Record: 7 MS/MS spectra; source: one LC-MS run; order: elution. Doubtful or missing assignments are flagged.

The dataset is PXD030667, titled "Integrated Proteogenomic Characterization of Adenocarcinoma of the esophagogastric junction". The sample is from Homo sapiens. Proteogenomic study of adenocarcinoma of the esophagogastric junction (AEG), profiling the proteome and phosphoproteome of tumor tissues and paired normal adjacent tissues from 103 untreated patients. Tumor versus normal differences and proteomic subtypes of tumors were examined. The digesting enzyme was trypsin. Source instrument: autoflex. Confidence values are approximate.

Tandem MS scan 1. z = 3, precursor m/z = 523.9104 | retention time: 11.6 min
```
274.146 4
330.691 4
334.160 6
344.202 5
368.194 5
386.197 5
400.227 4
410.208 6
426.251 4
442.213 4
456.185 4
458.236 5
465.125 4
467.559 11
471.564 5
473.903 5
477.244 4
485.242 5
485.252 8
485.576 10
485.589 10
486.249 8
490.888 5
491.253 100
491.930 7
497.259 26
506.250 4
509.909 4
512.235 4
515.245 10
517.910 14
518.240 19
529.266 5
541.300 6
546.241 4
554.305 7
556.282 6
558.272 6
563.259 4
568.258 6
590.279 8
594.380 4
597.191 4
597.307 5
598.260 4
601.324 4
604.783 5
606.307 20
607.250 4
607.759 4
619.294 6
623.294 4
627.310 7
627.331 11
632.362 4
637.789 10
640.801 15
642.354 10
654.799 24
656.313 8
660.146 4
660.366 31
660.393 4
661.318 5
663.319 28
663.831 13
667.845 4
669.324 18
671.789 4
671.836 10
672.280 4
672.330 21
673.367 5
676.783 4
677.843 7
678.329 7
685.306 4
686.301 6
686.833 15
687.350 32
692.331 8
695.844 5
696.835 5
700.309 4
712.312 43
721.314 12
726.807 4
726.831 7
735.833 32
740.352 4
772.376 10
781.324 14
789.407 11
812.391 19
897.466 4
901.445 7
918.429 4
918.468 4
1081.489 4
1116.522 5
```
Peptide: VTRS[Phospho]QEELREDK
Reliability: 0.98
Other contenders: n/a
Peak assignments: precursor-H3PO4 3+ at 491.253 | b11 2+ at 712.312 | y11 2+ at 735.833 | y5 at 660.366 | b11-H3PO4 2+ at 663.319 | b10 2+ at 654.799 | b7-H3PO4 at 812.391 | precursor-NH3 3+ at 518.240 | y11-H3PO4 2+ at 686.833 | b6 at 781.324 | precursor-H2O 3+ at 517.910 | y6 at 789.407 | y6-NH3 at 772.376 | y8-NH3 2+ at 515.245 | y5-H2O at 642.354 | b9 2+ at 590.279 | b5-H3PO4 at 554.305 | y11-H2O 2+ at 726.831 | b9-H3PO4 2+ at 541.300 | y9-H3PO4 2+ at 558.272 | y6-H2O 2+ at 386.197 | y4-H2O at 529.266 | y11 3+ at 490.888 | y10-NH3 2+ at 676.783 | b4-H3PO4 at 426.251 | y9-H2O 2+ at 598.260 | y9 2+ at 607.250 | y10 2+ at 685.306 | b8 2+ at 512.235 | y5 2+ at 330.691 | y7 at 918.468 | y4 2+ at 274.146

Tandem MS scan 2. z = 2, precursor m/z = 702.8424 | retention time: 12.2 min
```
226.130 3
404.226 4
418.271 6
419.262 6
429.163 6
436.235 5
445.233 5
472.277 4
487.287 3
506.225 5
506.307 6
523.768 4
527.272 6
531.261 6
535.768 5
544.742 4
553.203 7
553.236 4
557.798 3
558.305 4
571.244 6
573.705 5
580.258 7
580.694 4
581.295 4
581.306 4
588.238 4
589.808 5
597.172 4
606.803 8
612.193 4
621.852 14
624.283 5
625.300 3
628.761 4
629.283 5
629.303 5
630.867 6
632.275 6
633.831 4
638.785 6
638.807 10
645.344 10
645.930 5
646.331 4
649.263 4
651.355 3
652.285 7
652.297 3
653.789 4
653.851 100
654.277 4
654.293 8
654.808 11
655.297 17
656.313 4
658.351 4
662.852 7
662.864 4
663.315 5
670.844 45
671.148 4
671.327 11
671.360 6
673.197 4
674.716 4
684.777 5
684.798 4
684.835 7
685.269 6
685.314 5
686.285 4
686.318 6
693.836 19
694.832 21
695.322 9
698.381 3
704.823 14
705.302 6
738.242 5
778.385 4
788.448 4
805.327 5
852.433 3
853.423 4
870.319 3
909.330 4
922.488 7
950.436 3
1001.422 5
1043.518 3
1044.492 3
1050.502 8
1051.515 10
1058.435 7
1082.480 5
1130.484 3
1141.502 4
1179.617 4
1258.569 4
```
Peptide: KKES[Phospho]SSM[Oxidation]LATVK
Reliability: 0.65
Other contenders: KKESS[Phospho]SM[Oxidation]LATVK 0.20; KKESSS[Phospho]M[Oxidation]LATVK 0.10
Peak assignments (first sequence): precursor-H3PO4 2+ at 653.851 | precursor-CH4SO 2+ at 670.844 | precursor-H2O 2+ at 693.836 | y11 2+ at 638.807 | y10-H3PO4 at 1050.502 | b10 2+ at 580.258 | b7-NH3 2+ at 429.163 | y4 at 418.271 | b10-H3PO4 2+ at 531.261 | b10-H2O 2+ at 571.244 | b8-H3PO4 2+ at 445.233 | y9-H2O at 1001.422 | y11-H3PO4 2+ at 589.808 | b10-H2O at 1141.502 | b4 at 553.236 | y8-CH4SO at 788.448 | b11 at 1258.569 | y10-H2O at 1130.484 | y8 at 852.433

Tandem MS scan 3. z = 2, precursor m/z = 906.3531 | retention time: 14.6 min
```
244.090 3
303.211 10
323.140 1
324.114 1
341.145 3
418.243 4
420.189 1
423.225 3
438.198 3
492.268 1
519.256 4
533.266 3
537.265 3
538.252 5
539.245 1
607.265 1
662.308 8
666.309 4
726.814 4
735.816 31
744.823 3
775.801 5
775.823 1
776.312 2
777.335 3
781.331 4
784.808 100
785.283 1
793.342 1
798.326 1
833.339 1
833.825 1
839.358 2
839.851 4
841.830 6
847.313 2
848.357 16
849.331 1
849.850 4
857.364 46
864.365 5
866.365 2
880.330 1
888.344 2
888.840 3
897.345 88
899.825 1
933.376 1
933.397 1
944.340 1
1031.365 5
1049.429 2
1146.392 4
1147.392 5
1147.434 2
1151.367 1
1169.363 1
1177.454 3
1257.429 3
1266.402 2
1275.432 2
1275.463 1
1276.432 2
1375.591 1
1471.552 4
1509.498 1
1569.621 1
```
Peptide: ENPPVEDS[Phospho]SDEDDKR
Reliability: 0.85
Other contenders: ENPPVEDSS[Phospho]DEDDKR 0.10
Peak assignments (first sequence): y13 2+ at 784.808 | precursor-H2O 2+ at 897.345 | precursor-H3PO4 2+ at 857.364 | y13-H3PO4 2+ at 735.816 | y2 at 303.211 | y5 at 662.308 | y14 2+ at 841.830 | int. PPVED at 538.252 | y7 at 864.365 | y9 M+1 at 1147.392 | y8 at 1031.365 | y13-H2O 2+ at 775.801 | y9 at 1146.392 | b6 at 666.309 | y3 at 418.243 | y12 at 1471.552 | b7 at 781.331 | b5-H2O at 519.256 | b5 at 537.265 | y10-H3PO4 at 1177.454 | b3 at 341.145 | b2 at 244.090 | int. PPVE at 423.225 | y10-H2O at 1257.429 | b4 at 438.198 | y4 at 533.266 | y6 at 777.335 | y10 M+1 at 1276.432 | y10 at 1275.432 | b4-H2O at 420.189 | y8-H3PO4 at 933.397 | b13 at 1509.498 | b3-NH3 at 324.114

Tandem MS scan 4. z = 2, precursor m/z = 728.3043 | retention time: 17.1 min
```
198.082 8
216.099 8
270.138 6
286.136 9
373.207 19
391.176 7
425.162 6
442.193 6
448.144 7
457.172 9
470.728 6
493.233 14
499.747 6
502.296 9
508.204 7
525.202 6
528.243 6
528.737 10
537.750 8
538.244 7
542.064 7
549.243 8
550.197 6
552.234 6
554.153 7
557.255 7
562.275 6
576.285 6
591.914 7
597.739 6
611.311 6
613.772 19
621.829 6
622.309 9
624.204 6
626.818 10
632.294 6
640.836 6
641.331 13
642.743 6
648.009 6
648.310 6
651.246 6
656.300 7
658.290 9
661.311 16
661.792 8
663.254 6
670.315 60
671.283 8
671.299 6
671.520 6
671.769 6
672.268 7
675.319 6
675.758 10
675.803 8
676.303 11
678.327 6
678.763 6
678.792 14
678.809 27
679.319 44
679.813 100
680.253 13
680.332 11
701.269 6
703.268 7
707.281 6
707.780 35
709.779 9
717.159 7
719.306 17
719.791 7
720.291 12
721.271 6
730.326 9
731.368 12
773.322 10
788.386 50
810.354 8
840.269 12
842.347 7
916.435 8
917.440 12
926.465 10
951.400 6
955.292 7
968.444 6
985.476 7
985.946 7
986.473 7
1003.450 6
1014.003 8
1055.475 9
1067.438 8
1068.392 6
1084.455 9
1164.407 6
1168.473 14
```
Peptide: IGDSS[Phospho]QGDNNLQK
Reliability: 0.75
Other contenders: IGDS[Phospho]SQGDNNLQK 0.20
Peak assignments (first sequence): y7 at 788.386 | precursor-H3PO4 2+ at 679.319 | precursor-H2O 2+ at 719.306 | y9-H3PO4 2+ at 493.233 | y6 at 731.368 | b8 at 840.269 | precursor-NH3 2+ M+1 at 720.291 | y4 at 502.296 | b3 at 286.136 | y8 at 916.435 | y12 2+ M+1 at 672.268 | precursor-NH3 2+ at 719.791 | y9-H3PO4 M+1 at 986.473 | y9-H3PO4 at 985.476 | b11-NH3 at 1164.407 | b5-H3PO4 at 442.193 | y12-NH3 2+ at 663.254 | y12 2+ at 671.769

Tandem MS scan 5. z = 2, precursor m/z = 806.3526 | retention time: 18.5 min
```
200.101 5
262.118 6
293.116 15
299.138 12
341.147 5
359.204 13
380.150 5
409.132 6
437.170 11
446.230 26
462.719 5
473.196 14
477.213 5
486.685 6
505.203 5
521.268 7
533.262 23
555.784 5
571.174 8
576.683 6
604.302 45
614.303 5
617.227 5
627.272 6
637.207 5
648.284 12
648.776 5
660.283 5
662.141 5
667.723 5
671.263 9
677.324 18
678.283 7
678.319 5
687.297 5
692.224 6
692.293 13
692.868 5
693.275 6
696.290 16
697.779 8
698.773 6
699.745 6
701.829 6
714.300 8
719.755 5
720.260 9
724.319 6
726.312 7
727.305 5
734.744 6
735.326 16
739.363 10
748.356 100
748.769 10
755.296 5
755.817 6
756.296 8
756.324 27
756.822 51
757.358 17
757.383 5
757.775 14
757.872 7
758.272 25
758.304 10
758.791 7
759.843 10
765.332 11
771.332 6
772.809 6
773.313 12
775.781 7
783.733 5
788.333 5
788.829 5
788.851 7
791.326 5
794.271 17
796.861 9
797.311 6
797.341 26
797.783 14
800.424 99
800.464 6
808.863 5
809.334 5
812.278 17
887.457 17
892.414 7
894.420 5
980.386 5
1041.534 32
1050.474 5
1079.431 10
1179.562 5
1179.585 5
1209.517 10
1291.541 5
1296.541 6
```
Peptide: AASSSS[Phospho]PGSPVASSPSR
Reliability: 0.75
Other contenders: AASSS[Phospho]SPGSPVASSPSR 0.15; AASS[Phospho]SSPGSPVASSPSR 0.05
Peak assignments (first sequence): y8 at 800.424 | y6 at 604.302 | y11 at 1041.534 | precursor-H2O 2+ at 797.341 | y4 at 446.230 | y5 at 533.262 | b9 at 812.278 | y9 at 887.457 | b9-H2O at 794.271 | precursor-H3PO4 2+ at 757.358 | y15 2+ at 735.326 | b6-H3PO4 at 473.196 | y3 at 359.204 | b4-H2O at 299.138 | y13 2+ at 648.284 | b12 at 1079.431 | b9-H3PO4 at 714.300 | b6 at 571.174 | y11 2+ at 521.268 | y15-H2O 2+ at 726.312 | b8-H3PO4 at 627.272 | y12-H3PO4 2+ at 555.784

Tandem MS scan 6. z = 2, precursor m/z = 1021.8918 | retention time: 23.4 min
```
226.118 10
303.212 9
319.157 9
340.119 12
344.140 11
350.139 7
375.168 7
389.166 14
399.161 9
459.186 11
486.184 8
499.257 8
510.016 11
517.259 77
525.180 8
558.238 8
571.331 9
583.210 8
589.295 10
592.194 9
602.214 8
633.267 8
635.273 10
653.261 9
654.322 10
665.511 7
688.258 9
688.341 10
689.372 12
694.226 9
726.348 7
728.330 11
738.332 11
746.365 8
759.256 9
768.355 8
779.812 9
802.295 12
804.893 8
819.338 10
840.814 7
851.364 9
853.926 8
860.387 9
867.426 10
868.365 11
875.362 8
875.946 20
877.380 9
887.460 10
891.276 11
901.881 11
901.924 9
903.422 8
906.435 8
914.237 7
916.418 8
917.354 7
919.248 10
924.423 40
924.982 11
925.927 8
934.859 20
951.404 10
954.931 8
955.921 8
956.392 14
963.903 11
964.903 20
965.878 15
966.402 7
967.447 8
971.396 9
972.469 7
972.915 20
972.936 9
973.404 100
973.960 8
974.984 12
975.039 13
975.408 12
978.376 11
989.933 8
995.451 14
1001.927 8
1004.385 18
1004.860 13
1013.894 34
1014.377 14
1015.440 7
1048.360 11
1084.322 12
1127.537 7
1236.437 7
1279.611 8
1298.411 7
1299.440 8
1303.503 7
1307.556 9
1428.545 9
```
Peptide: SSHSSDSGGS[Phospho]DVDLDPTDGK
Reliability: 0.90
Other contenders: SSHSS[Phospho]DSGGSDVDLDPTDGK 0.05
Peak assignments (first sequence): y5 at 517.259 | precursor-H3PO4 2+ at 972.915 | y18 2+ at 934.859 | b9 at 802.295 | b11 at 1084.322 | y19 2+ at 978.376 | b12 2+ at 592.194 | b7 at 688.258 | y3 at 319.157 | b4 at 399.161 | b15-H3PO4 at 1428.545 | y8 at 860.387 | y5-H2O at 499.257 | b6-H2O at 583.210 | b13 at 1298.411

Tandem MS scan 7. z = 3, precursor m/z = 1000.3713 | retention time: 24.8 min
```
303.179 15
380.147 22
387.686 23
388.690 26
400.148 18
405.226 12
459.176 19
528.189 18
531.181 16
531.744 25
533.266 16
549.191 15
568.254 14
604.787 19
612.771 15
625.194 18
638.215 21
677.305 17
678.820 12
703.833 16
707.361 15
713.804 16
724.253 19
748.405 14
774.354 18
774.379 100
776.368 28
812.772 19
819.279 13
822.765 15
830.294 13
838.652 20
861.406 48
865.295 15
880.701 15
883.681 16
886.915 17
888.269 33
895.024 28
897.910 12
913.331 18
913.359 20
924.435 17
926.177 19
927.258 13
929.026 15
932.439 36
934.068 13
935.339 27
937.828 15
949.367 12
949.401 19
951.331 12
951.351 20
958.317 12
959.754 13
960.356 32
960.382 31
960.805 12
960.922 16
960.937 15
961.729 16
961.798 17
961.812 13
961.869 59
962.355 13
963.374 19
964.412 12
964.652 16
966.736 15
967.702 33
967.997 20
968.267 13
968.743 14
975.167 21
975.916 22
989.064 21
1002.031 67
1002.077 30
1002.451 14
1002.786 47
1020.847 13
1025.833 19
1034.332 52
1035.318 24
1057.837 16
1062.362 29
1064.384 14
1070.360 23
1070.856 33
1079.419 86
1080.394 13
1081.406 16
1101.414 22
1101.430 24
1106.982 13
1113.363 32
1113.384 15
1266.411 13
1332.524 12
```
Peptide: HDYDDS[Phospho]SEEQSAEDSYEASPGSETQR
Reliability: 0.40
Other contenders: HDYDDSS[Phospho]EEQSAEDSYEASPGSETQR 0.30; HDYDDSSEEQS[Phospho]AEDSYEASPGSETQR 0.10
Peak assignments (first sequence): y7 at 774.379 | b17 2+ at 1034.332 | y8 at 861.406 | y9 at 932.439 | precursor-H3PO4 3+ at 967.702 | b15 2+ at 888.269 | b19 2+ at 1113.363 | y7 2+ at 387.686 | b11-H3PO4 2+ at 638.215 | b17-NH3 2+ at 1025.833 | b4 at 531.181 | y13 2+ at 713.804 | y4 at 533.266 | y11 2+ at 612.771 | y2 at 303.179 | b19-H3PO4 2+ at 1064.384 | b18-H3PO4 2+ at 1020.847 | b16-H2O 2+ at 960.805